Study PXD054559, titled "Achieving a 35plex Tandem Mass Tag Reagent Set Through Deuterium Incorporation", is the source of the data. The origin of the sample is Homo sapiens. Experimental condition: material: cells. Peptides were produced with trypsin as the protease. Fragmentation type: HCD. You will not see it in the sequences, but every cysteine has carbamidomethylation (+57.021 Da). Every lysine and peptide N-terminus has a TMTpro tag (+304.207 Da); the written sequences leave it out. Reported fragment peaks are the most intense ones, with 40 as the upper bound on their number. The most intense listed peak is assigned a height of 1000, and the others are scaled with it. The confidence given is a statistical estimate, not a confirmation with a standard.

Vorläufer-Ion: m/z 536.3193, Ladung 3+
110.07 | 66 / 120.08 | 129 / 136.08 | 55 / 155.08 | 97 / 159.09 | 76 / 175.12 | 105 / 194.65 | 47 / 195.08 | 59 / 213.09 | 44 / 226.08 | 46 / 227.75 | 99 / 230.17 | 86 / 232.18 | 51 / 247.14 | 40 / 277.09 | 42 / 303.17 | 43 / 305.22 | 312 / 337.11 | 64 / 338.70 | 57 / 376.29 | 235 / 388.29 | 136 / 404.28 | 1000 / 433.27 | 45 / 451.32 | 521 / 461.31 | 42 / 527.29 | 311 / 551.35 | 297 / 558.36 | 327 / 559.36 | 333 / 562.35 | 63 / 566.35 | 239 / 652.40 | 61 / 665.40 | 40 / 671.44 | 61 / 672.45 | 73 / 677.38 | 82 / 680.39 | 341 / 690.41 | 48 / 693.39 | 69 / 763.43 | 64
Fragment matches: none made
Matches: no reliable match